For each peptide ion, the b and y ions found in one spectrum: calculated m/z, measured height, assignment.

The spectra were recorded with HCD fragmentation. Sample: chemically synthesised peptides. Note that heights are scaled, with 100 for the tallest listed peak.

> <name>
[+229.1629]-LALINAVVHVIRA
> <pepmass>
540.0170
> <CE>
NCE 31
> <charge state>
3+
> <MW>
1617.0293
# mass,intensity,Annotation
298.187,100,y5++
347.722,63,y6++
359.240,36,y3
397.256,26,y7++
458.309,52,y4
527.375,78,b3
580.871,32,b9++
595.367,94,y5
640.460,48,b4
694.436,99,y6
754.502,51,b5
793.504,33,y7
825.540,96,b6
924.608,50,b7

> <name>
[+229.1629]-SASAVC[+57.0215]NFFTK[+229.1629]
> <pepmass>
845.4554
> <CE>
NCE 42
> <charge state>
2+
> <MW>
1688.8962
# mass,intensity,Annotation
317.202,59,b1
376.276,60,y1
388.239,48,b2
475.271,83,b3
477.323,47,y2
546.308,100,b4
624.392,30,y3
645.377,48,b5
771.460,13,y4
805.408,19,b6
885.503,8,y5
919.451,25,b7
1045.534,9,y6
1066.519,9,b8
1144.602,3,y7
1213.587,4,b9
1215.639,2,y8
1302.671,2,y9
1373.708,1,y10

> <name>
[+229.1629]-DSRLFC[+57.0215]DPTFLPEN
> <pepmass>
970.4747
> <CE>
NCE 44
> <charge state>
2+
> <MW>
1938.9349
# mass,intensity,Annotation
133.061,6,y1
262.103,8,y2
345.197,25,b1
359.156,23,y3
432.229,4,b2
472.240,1,y4
562.274,100,b7++
588.330,7,b3
610.800,7,b8++
661.324,7,b9++
701.414,1,b4
734.858,1,b10++
848.483,2,b5
1008.513,2,b6
1123.540,21,b7

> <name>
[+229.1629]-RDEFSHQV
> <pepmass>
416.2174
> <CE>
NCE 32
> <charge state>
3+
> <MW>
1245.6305
# mass,intensity,Annotation
118.086,12,y1
193.639,5,b1++
246.145,7,y2
251.153,23,b2++
315.674,29,b3++
389.208,16,b4++
432.724,100,b5++
501.254,96,b6++
565.283,8,b7++
864.441,24,b5

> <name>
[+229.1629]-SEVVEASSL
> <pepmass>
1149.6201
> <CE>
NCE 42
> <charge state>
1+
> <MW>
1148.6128
# mass,intensity,Annotation
219.134,1,y2
317.202,22,b1
446.245,100,b2
545.313,41,b3
644.382,15,b4
773.424,10,b5
844.461,2,b6

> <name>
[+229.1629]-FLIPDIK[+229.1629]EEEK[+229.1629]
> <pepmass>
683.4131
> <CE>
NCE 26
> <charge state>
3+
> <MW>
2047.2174
# mass,intensity,Annotation
376.276,3,y1
377.239,4,b1
490.323,6,b2
505.318,3,y2
560.834,3,y5++
603.407,17,b3
617.376,100,y6++
634.361,3,y3
643.418,3,b7++
707.939,6,b8++
723.416,32,y8++
763.404,2,y4
772.460,7,b9++
779.958,8,y9++
815.486,40,b5
836.500,16,y10++
836.982,14,b10++